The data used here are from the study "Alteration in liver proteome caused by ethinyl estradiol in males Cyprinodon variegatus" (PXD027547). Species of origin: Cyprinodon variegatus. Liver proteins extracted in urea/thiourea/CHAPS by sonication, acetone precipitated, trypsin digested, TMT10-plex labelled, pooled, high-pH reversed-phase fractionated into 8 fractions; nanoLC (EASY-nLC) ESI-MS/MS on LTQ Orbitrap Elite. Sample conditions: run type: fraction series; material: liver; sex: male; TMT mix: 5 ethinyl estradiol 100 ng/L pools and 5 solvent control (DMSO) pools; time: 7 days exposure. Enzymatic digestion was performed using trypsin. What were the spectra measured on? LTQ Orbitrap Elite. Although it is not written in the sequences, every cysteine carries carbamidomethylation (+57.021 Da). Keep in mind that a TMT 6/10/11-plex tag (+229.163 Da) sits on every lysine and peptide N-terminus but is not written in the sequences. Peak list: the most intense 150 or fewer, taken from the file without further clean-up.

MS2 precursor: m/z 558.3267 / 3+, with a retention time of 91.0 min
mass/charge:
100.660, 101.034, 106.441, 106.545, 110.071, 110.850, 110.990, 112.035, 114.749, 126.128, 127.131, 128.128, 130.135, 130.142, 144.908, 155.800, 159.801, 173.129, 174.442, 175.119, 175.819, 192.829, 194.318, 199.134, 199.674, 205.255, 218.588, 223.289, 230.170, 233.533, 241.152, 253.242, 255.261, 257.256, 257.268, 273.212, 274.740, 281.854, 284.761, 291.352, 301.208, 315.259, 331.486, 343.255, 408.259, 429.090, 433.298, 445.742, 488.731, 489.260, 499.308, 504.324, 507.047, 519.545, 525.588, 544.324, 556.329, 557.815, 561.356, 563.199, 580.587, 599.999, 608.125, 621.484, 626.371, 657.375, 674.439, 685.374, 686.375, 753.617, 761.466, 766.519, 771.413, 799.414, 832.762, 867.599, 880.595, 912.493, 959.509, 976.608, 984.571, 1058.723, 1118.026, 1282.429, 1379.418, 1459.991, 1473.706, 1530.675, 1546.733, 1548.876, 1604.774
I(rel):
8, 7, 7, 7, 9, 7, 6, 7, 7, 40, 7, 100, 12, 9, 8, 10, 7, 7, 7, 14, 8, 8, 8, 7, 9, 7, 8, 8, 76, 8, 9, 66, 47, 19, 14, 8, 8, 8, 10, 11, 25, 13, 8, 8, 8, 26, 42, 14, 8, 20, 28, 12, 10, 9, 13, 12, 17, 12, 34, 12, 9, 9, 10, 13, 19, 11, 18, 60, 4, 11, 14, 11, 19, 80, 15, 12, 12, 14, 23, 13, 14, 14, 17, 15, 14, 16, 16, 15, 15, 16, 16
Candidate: APTGENLSLQGK
Confidence: almost certain, 99%
Mods: only the fixed ones; Formula: C67[13C]8H127N17[15N]2O23; Share of listed intensity explained: 40%; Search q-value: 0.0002; Protein's organism: Cyprinodon variegatus; Order taken from the database: P2-T3, G11-K12
Peaks accounted for:
m/z 433.298: y(2)
m/z 561.356: y(3)
m/z 674.439: y(4)
m/z 761.466: y(5)
m/z 301.208: b(1)
m/z 499.308: b(3)
m/z 556.329: b(4)
m/z 685.374: b(5)
m/z 799.414: b(6)
m/z 912.493: b(7)
m/z 544.324: y(3)-NH3
m/z 273.212: a(1)
m/z 657.375: a(5)
m/z 230.170: tag ion
m/z 126.128: reporter
m/z 127.131: reporter
m/z 128.128: reporter
m/z 130.135: reporter
m/z 130.142: reporter
m/z 686.375: b(5) 13C